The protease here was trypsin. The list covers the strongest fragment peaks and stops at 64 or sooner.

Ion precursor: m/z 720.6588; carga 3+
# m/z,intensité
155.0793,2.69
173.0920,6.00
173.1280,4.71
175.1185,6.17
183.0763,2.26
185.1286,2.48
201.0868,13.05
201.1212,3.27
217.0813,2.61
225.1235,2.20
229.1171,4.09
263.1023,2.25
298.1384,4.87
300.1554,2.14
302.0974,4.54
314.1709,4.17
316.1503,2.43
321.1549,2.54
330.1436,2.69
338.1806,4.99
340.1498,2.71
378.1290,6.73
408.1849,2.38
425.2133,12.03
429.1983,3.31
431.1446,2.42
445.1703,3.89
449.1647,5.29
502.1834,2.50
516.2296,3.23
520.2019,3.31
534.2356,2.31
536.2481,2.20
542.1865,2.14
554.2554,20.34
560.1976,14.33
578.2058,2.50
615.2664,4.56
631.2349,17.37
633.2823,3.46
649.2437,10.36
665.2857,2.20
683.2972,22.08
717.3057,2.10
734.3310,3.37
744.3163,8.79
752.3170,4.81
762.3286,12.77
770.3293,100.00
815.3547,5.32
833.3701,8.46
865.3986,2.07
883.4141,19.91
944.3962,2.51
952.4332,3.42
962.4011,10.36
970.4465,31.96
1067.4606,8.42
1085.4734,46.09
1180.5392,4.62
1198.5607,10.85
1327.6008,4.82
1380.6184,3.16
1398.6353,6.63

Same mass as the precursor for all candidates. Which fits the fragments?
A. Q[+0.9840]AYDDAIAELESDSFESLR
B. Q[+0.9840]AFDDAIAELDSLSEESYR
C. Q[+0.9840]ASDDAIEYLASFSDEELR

Q[+0.9840]AFDDAIAELDSLSEESYR, candidate B.

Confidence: secure
Assigned peaks: 173.0920: a(2), 173.1280: int SL-CO, 175.1185: y(1), 183.0763: b(2)-H2O, 185.1286: int AI, 201.0868: b(2), 201.1212: int SL, 217.0813: int SE, 229.1171: int LD, 263.1023: int FD, 298.1384: int LDS-H2O, 300.1554: int DAI, 302.0974: int DDA, 314.1709: int IAE, 316.1503: int LDS, 321.1549: y(2)-NH3, 330.1436: b(3)-H2O, 338.1806: y(2), 378.1290: int FDD, 408.1849: y(3)-NH3, 425.2133: y(3), 429.1983: int AELD, 445.1703: b(4)-H2O, 449.1647: int AFDD, 534.2356: y(9)-H2O^2+, 536.2481: y(4)-H2O, 554.2554: y(4), 560.1976: b(5)-H2O, 578.2058: b(5), 631.2349: b(6)-H2O, 649.2437: b(6), 665.2857: y(5)-H2O, 683.2972: y(5), 734.3310: a(7), 744.3163: b(7)-H2O, 752.3170: y(6)-H2O, 762.3286: b(7), 770.3293: y(6), 815.3547: b(8)-H2O, 833.3701: b(8), 865.3986: y(7)-H2O, 883.4141: y(7), 944.3962: b(9)-H2O, 952.4332: y(8)-H2O, 962.4011: b(9), 970.4465: y(8), 1067.4606: y(9)-H2O, 1085.4734: y(9), 1180.5392: y(10)-H2O, 1198.5607: y(10), 1327.6008: y(11), 1380.6184: y(12)-H2O, 1398.6353: y(12)